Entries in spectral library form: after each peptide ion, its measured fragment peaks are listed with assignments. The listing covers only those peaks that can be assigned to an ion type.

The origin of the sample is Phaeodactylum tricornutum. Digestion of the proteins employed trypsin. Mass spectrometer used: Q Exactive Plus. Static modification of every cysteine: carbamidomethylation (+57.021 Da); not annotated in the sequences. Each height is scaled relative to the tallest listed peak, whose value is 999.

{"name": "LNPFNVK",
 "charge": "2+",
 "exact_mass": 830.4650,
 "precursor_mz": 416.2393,
 "mzs": [70.066,72.081,84.081,86.097,87.056,120.081,129.102,130.086,147.112,200.139,211.107,217.133,228.134,245.128,246.180,262.118,302.675,343.197,359.170,360.223,458.238,507.290,604.343],
 "intensities": [189,134,50,999,24,404,97,36,81,60,121,42,100,55,24,23,86,16,178,66,42,56,145],
 "annotation": ["imm P","imm V","imm K-NH3","imm L/I","imm N","imm F","y(1)-H2O","y(1)-NH3","y(1)","a(2)","b(2)-NH3","int(PF-CO)","b(2)","int(PF)","y(2)","int(FN)","y(5)²⁺","y(3)-NH3","int(NPF)","y(3)","int(PFNV)","y(4)","y(5)"]}
Conf.: 98%